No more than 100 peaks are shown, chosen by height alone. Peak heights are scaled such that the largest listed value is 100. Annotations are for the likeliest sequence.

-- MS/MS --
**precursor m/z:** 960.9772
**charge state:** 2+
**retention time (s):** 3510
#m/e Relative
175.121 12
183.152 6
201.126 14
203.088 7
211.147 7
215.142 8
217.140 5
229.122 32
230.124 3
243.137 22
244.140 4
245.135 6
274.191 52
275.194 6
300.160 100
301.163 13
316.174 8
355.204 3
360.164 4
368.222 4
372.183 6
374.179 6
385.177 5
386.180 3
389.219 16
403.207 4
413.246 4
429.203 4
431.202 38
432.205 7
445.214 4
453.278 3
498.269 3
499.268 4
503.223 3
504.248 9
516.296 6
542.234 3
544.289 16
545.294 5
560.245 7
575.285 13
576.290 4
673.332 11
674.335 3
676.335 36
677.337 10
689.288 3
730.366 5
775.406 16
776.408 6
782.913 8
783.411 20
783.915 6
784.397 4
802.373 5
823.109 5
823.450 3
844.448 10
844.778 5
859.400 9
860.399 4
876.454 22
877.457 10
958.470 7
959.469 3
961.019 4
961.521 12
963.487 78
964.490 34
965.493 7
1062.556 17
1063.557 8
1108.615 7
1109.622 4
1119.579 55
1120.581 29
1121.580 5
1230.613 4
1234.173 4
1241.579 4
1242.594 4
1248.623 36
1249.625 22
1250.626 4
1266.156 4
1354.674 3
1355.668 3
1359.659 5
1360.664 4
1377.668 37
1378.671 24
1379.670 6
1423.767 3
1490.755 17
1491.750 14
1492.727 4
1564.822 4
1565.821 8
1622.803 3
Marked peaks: 175.121 y1, 201.126 a2, 203.088 int AM, 215.142 int LE-CO, 217.140 int ML-CO, 229.122 b2, 230.124 b2 isotope, 243.137 int LE, 244.140 int LE isotope, 245.135 int ML, 274.191 y2, 275.194 y2 isotope, 300.160 b3, 301.163 b3 isotope, 316.174 int LAM, 372.183 int LEE, 374.179 int MLE, 389.219 y3, 403.207 a4, 429.203 int LEEG, 431.202 b4, 432.205 b4 isotope, 445.214 int AMLE, 503.223 int MLEE, 504.248 y4, 516.296 a5, 544.289 b5, 545.294 b5 isotope, 575.285 y5, 576.290 y5 isotope, 673.332 b6, 674.335 b6 isotope, 676.335 y6, 677.337 y6 isotope, 775.406 y7, 776.408 y7 isotope, 802.373 b7, 859.400 b8, 860.399 b8 isotope, 876.454 y8, 877.457 y8 isotope, 958.470 b9, 959.469 b9 isotope, 963.487 y9, 964.490 y9 isotope, 965.493 y9 2nd isotope, 1062.556 y10, 1063.557 y10 isotope, 1119.579 y11, 1120.581 y11 isotope, 1121.580 y11 2nd isotope, 1230.613 y12-H2O, 1248.623 y12, 1249.625 y12 isotope, 1250.626 y12 2nd isotope, 1359.659 y13-H2O, 1360.664 y13-H2O isotope, 1377.668 y13, 1378.671 y13 isotope, 1379.670 y13 2nd isotope, 1490.755 y14, 1491.750 y14 isotope
Candidate: DLAMLEEGVSTVTADDVR
Posterior probability: 0.99
Alternative assignments: none in contention
Chemical formula: C79H133N21O32S | Precursor error: +13.1 ppm | Backbone bonds with an ion: 16 of 17 | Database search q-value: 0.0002 | Organism: Brochothrix thermosphacta | Precursor neutral mass: 1919.940 Da

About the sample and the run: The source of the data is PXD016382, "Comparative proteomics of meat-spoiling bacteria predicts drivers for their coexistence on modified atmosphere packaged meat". The proteins were cleaved with trypsin. MS/MS on Q Exactive HF-X, fragmentation by HCD.